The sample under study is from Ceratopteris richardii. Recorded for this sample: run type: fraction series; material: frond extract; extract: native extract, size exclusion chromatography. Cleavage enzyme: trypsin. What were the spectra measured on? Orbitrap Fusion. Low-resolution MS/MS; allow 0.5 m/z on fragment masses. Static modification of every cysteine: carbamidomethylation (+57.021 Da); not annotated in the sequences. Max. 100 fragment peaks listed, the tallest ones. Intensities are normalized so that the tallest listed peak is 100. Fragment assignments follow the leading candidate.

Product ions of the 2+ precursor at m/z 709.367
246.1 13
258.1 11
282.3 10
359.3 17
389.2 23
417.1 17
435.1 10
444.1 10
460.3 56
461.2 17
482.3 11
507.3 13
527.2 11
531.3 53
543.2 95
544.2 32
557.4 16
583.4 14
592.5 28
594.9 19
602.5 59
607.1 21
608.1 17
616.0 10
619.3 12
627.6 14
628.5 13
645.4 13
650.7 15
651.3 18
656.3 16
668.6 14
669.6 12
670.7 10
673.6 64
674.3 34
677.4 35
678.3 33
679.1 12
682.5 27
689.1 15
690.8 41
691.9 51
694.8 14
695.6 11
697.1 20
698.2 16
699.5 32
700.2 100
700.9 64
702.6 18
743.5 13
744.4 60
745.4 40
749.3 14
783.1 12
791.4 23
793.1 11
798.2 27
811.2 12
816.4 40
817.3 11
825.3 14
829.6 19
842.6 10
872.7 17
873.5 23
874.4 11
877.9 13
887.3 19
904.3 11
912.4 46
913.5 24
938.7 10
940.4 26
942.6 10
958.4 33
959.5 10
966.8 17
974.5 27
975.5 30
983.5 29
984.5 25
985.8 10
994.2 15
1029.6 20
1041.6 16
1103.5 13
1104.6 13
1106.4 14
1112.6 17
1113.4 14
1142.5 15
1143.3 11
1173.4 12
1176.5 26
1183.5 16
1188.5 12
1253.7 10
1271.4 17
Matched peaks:
y2: 246.1
y3: 359.3
b5: 444.1
y4: 460.3
y4 13C: 461.2
b6-H2O: 527.2
y5: 531.3
y6: 602.5
y7: 673.6
prec-H2O²⁺: 700.2
y8: 744.4
b9: 816.4
b9 13C: 817.3
y9: 873.5
y9 13C: 874.4
b10: 887.3
b11: 958.4
b11 13C: 959.5
y10: 974.5
b12-H2O: 1041.6
y11: 1103.5
Best match: VSGAETEAAAATIAR - 99%
Mods: none
Chemical formula: C58H100N18O23
Theoretical neutral mass: 1416.7209 Da
Bond coverage: 10 of 14
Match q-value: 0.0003
Protein's organism: Ceratopteris richardii
Residues whose order the peaks leave open: V1-A4, A14-R15